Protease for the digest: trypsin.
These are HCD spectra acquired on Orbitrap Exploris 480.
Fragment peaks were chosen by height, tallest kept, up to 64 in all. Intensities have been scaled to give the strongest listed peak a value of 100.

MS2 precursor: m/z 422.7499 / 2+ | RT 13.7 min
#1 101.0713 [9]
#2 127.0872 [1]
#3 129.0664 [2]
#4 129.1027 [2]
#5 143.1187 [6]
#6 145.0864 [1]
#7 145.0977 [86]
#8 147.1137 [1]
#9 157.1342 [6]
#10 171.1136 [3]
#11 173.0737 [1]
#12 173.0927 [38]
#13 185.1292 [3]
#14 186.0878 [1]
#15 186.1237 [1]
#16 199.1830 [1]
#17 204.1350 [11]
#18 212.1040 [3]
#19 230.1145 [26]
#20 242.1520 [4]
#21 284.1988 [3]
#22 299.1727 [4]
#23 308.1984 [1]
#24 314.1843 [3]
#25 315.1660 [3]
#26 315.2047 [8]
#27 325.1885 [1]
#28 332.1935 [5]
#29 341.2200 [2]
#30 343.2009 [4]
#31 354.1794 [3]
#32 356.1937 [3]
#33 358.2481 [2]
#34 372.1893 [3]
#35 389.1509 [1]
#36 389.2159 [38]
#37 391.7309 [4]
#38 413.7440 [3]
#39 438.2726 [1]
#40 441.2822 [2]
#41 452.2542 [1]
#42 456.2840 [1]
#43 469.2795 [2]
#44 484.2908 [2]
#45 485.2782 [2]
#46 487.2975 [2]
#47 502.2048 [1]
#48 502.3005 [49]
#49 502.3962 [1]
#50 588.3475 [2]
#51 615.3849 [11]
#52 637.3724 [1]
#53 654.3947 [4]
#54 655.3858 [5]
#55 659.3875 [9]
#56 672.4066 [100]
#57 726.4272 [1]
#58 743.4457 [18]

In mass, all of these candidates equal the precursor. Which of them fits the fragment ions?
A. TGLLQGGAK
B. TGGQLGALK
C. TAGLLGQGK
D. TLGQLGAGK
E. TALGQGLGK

TAGLLGQGK, labeled C.

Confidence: 0.99
Labelled peaks:
- Imm-Q, 101.0713
- AG internal, 129.0664
- y1-H2O+, 129.1027
- GL-CO internal, 143.1187
- a2+, 145.0977
- y1+, 147.1137
- GL internal, 171.1136
- b2+, 173.0927
- GQ internal, 186.0878
- y2-H2O+, 186.1237
- y2+, 204.1350
- b3-H2O+, 212.1040
- b3+, 230.1145
- AGL internal, 242.1520
- GLL internal, 284.1988
- LGQ internal, 299.1727
- y6++, 308.1984
- y3-H2O+, 314.1843
- y3-NH3+, 315.1660
- a4+, 315.2047
- b4-H2O+, 325.1885
- y3+, 332.1935
- GLLG internal, 341.2200
- b4+, 343.2009
- LGQG internal, 356.1937
- y4-NH3+, 372.1893
- y4+, 389.2159
- p-H2O++, 413.7440
- b5-H2O+, 438.2726
- b5+, 456.2840
- y5-NH3+, 485.2782
- y5+, 502.3005
- y6+, 615.3849
- y7-NH3+, 655.3858
- y7+, 672.4066
- y8+, 743.4457